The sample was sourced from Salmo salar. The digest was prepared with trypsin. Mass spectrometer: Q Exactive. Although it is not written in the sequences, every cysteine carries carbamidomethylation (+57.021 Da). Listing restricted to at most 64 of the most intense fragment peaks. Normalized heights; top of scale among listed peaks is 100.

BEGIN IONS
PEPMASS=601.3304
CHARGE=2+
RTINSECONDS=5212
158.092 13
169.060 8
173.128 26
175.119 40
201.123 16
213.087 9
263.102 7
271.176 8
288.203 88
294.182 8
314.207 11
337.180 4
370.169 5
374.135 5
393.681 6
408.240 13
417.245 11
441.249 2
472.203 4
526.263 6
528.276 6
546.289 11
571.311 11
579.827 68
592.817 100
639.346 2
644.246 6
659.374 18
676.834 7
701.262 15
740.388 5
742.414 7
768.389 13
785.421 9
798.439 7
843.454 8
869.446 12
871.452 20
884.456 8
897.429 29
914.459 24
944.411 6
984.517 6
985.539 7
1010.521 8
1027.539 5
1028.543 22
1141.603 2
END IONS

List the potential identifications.
#1 LEREKEEIR 99%

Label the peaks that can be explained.
158.092 is y1-NH3, 175.119 is y1, 271.176 is y2-NH3, 288.203 is y2, 417.245 is y3, 528.276 is b4, 546.289 is y4, 592.817 is precursor-NH3++, 639.346 is b5-NH3, 768.389 is b6-NH3, 785.421 is b6, 897.429 is b7-NH3, 914.459 is b7, 1010.521 is b8-NH3, 1027.539 is b8

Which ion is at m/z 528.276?
m/z 528.276 is b4: the first 4 residues (LERE), charge 1+.

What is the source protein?
Actin filament-associated protein 1-like 2 isoform X1 (afap1l2, A0A1S3NH54), residues 753 to 761.

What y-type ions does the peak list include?
y1, y2, y3 and y4.

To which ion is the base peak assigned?
m/z 592.817 corresponds to precursor-NH3++, i.e. the whole peptide after loss of ammonia.